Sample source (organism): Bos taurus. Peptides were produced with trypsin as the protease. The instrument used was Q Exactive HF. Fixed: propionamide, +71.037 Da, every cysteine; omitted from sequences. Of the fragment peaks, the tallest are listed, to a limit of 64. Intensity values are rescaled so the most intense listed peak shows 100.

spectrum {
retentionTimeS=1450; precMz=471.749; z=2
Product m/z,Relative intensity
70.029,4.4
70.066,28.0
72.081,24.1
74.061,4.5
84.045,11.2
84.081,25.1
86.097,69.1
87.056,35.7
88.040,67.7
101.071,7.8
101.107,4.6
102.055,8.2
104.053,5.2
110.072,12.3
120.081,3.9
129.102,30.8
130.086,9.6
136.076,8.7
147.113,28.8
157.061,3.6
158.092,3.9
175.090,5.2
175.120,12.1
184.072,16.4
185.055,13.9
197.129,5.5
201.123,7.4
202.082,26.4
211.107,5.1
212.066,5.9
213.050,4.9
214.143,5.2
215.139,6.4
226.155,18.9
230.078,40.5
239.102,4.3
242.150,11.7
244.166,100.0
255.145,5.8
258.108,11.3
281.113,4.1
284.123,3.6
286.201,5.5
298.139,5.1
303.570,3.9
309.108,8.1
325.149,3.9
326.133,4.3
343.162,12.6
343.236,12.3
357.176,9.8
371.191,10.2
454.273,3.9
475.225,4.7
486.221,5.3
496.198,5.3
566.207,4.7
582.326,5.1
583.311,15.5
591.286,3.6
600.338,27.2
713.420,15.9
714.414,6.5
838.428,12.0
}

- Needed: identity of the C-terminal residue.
  Lysine, written K.

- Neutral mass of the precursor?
  Evaluating 2 × (m/z − 1.00728) gives 941.483 Da.

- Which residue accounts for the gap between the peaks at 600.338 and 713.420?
  Delta = 113.082; match: leucine or isoleucine (L/I) (residue mass 113.084).

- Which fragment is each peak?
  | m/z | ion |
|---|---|
| 147.113 | y1 |
| 244.166 | y2 |
| 343.236 | y3 |
| 600.338 | y5 |
| 713.420 | y6 |
| 230.078 | b2 |
| 343.162 | b3 |
| 129.102 | y1-H2O |
| 130.086 | y1-NH3 |
| 226.155 | y2-H2O |
| 582.326 | y5-H2O |
| 583.311 | y5-NH3 |
| 212.066 | b2-H2O |
| 213.050 | b2-NH3 |
| 325.149 | b3-H2O |
| 326.133 | b3-NH3 |
| 87.056 | a1 |
| 202.082 | a2 |
| 197.129 | int VP |
| 242.150 | int LQ |
| 258.108 | int QE |
| 357.176 | int DLQ |
| 371.191 | int LQE |
| 486.221 | int DLQE |
| 70.066 | immonium P |
| 72.081 | immonium V |
| 84.045 | immonium E-H2O |
| 84.081 | immonium K-NH3 |
| 86.097 | immonium L/I |
| 88.040 | immonium D |
| 101.071 | immonium Q |
| 101.107 | immonium K |
| 102.055 | immonium E |

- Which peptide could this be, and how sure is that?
  NDLQEVPK
Confidence in the match: 99%

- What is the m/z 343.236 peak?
  m/z 343.236: y3, the last 3 residues (VPK), charge 1+.

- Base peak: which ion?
  The peak at m/z 244.166 is assigned to y2, which represents the last 2 residues (PK), charge 1+.

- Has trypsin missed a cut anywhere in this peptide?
  Missed cleavages: none.

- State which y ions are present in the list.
  y1, y2, y3, y5 and y6.